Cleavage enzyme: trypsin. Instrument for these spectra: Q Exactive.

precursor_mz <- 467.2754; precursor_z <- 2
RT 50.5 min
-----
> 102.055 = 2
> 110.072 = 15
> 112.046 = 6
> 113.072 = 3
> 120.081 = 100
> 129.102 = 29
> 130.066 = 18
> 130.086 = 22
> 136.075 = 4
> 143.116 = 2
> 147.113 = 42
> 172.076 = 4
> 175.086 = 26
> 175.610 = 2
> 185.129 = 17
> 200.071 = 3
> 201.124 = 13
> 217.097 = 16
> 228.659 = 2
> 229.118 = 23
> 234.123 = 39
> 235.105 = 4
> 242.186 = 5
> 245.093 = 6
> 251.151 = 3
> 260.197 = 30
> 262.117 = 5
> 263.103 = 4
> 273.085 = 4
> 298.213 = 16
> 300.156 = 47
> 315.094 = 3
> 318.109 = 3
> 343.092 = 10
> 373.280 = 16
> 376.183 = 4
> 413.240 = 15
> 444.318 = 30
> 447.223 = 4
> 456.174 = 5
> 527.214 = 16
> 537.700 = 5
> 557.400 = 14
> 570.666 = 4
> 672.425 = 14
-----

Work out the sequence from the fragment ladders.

The precursor ion (m/z 467.2754, charge 2+) has a neutral mass of 932.536 Da.

y series, read from the C-terminus, starting from water plus a proton (19.018):
y1 147.113: +128.095 = K
y2 260.197: +113.084 = L/I
y3 373.280: +113.083 = L/I
y4 444.318: +71.038 = A
y5 557.400: +113.082 = L/I
y6 672.425: +115.025 = D
Delta mass, final y ion to intact peptide (MH+): 261.12 = a gap that fits F + N (order open)

These singly charged ions give only part of the sequence: [gap 261.12]DLALLK. L = Leu or Ile.

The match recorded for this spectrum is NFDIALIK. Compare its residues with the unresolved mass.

The gap of 261.12 is NF, calculated 261.111.
Whole peptide: calculated 932.533 Da, measured 932.536.

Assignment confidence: 0.99
Identified fragments: 120.08 -> imm F | 129.10 -> y1-H2O | 130.09 -> y1-NH3 | 147.11 -> y1 | 185.13 -> internal-IA | 201.12 -> internal-DI-CO | 229.12 -> internal-DI | 234.12 -> a2 | 235.11 -> internal-FD-CO | 242.19 -> y2-H2O | 245.09 -> b2-NH3 | 260.20 -> y2 | 262.12 -> b2 | 263.10 -> internal-FD | 298.21 -> internal-IAL | 300.16 -> internal-DIA | 373.28 -> y3 | 376.18 -> internal-FDI | 413.24 -> internal-DIAL | 444.32 -> y4 | 447.22 -> internal-FDIA | 557.40 -> y5 | 672.43 -> y6